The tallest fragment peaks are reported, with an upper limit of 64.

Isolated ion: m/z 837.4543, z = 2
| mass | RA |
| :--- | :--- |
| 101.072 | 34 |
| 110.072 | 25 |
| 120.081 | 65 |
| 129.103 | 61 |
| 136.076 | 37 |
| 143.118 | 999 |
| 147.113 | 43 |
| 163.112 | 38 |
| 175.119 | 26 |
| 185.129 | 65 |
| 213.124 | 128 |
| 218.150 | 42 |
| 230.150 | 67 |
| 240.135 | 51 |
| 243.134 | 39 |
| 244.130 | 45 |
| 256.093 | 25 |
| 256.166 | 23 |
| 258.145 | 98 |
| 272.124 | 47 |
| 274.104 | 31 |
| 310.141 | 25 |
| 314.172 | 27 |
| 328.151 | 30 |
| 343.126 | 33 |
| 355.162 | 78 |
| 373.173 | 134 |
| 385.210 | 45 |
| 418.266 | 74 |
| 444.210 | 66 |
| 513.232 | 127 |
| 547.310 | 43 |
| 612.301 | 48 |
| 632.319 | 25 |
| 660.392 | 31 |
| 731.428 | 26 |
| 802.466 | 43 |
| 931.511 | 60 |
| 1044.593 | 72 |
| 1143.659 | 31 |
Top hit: (cam)-LSDASVLEAALESLAK
Estimated confidence: 75%
Alternatives: anything else [25%]
Measured neutral mass: 1672.894 Da
Fragment ions: 147.113 y1 | 218.150 y2 | 418.266 y4 | 547.310 y5 | 660.392 y6 | 731.428 y7 | 802.466 y8 | 931.511 y9 | 1044.593 y10 | 1143.659 y11 | 258.145 b2 | 373.173 b3 | 444.210 b4 | 129.103 y1-18 | 240.135 b2-18 | 355.162 b3-18 | 513.232 b5-18 | 612.301 b6-18 | 143.118 a1 | 230.150 a2 | 185.129 internal AL | 243.134 internal LE | 256.093 internal SDA-18 | 256.166 internal AAL | 272.124 internal EAA | 274.104 internal SDA | 314.172 internal LEA | 385.210 internal LEAA

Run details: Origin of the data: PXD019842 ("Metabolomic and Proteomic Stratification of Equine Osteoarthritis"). The sample analysed here came from Equus caballus. Experimental condition: material: synovial fluid; extract: native (no depletion). Peptides were generated by digestion with trypsin. The instrument was Q Exactive.